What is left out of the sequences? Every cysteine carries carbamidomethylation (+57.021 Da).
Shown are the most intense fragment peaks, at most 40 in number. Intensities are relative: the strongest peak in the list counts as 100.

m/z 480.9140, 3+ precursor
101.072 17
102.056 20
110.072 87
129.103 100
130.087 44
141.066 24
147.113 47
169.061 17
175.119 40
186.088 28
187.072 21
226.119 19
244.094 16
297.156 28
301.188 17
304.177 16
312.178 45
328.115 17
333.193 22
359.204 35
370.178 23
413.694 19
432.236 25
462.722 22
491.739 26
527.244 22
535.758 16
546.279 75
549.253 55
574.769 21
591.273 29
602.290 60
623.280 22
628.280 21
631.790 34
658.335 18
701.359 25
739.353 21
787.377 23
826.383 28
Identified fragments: imm. Q at 101.072, a1 at 102.056, imm. H at 110.072, y1-H2O at 129.103, y1-NH3 at 130.087, y1 at 147.113, b7++ at 462.722, b8++ at 527.244, b9++ at 591.273, b5 at 658.335, b6 at 787.377
ID: ERIMQEHEQIK
P(correct): 99%
Modifications: none | Molecular formula: C60H101N19O20S | Intensity explained: 35% | Cleavages seen: 6 of 10 | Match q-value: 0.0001 | Protein match: Eukaryotic translation initiation factor 3 subunit A (EIF3A, A0A671XTV4) | Organism: Sparus aurata

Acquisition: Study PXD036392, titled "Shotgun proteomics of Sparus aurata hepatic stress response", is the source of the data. The biological material was derived from Sparus aurata. Sample details: material: liver; trial: overcrowding; time: 54 days. Digest: trypsin. Source instrument: Q Exactive.